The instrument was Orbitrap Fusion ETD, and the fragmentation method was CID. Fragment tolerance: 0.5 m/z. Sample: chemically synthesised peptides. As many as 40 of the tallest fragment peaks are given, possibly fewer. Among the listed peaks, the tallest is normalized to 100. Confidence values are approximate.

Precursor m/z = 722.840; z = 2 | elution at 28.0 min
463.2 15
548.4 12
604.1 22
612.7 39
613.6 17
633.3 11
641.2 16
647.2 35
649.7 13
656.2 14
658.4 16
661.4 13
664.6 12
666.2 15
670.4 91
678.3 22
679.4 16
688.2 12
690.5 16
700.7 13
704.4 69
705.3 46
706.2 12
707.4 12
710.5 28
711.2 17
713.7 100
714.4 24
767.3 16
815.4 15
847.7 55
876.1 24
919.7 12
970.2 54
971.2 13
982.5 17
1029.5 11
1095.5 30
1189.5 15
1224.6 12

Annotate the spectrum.
y4 at 463.2 | b11++ at 548.4 | b12++ at 612.7 | b13++ at 670.4 | y7 at 678.3 | parent-H2O++ at 713.7 | b7 at 767.3 | y8 at 815.4 | b10 at 982.5 | y10 at 1029.5 | b11 at 1095.5 | y11 at 1189.5 | b12 at 1224.6

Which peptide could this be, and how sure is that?
VGVC[+57.0215]TLHGGTLEDS
Confidence: 0.99

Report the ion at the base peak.
The peak at m/z 713.7 comes from parent-H2O++, that is, the whole peptide after loss of water.